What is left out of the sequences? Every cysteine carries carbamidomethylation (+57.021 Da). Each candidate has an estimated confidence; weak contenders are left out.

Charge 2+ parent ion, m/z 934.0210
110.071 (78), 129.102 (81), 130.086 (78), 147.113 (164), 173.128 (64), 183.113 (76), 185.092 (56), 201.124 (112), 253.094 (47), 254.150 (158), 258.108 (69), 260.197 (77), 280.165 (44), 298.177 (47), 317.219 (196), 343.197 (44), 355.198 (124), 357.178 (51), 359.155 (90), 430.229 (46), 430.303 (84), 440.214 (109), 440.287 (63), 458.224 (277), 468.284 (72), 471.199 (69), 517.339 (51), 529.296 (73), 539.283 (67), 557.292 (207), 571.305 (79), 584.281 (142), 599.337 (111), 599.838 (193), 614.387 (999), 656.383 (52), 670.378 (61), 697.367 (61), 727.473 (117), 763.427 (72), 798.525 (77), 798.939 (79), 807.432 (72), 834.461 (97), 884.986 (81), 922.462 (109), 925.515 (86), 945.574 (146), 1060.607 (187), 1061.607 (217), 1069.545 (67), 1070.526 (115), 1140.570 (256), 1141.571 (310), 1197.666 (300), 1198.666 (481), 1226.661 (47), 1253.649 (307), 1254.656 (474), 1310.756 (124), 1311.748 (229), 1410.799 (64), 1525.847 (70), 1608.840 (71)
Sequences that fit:
- VTAADVIHDFAIPSLGIK (prob. 0.99)
Modifications: none; Share of listed intensity explained: 76%; Cleavages seen: 15 of 17; Specificity: one end was not made by the enzyme; Residues the ladder does not order: V1-T2
Assigned peaks: y6 at 614.39, b12 iso1 at 1254.66, b11 iso1 at 1141.57, b12 at 1253.65, y11 at 1197.67, b5 at 458.22, b11 at 1140.57, y10 iso1 at 1061.61, b6 at 557.29, y3 at 317.22, y10 at 1060.61, y1 at 147.11, b3-H2O at 254.15, y9 at 945.57, int. PSLG at 355.20, y12 at 1310.76, y7 at 727.47, b2 at 201.12, y11++ at 599.34, b9 at 922.46, b5-H2O at 440.21, int. TAAD at 359.16, precursor-NH3++ at 925.52, y4 at 430.30, y1-H2O at 129.10, imm. H at 110.07, y1-NH3 at 130.09, y2 at 260.20, b2-H2O at 183.11, a6 at 529.30, b8 at 807.43, int. PSLGI at 468.28, int. AAD at 258.11, int. HDFA at 471.20, b10 at 1069.55, b6-H2O at 539.28, a2 at 173.13, b7 at 670.38, int. PS at 185.09, y5 at 517.34, int. AADV at 357.18, int. IPS at 298.18, int. HD at 253.09, a5 at 430.23, b4 at 343.20, int. IPS-H2O at 280.17

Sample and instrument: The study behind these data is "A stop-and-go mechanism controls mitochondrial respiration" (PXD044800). The sample is from Saccharomyces cerevisiae. Sample details: material: mitochondria. The peptides come from proteins digested with trypsin. Analysis was carried out on Orbitrap Exploris 480.